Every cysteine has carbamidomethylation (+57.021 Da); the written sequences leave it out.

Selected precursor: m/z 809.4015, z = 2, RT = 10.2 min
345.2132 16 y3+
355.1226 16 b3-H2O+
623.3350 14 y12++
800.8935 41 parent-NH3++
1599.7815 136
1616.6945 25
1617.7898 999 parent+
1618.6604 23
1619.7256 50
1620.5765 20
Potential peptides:
1) EQDKGDETTLGVTPK, probability 60%
Neutral mass: 1616.788 Da

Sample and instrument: organism=Akkermansia muciniphila ATCC BAA-835. Experimental condition: strain: ATCC BAA-835; treatment: monoculture; medium: BHI base medium; material: cell pellet; time: 24 h. Proteins were subjected to digestion with trypsin. The mass spectrometer used for acquisition was timsTOF Pro.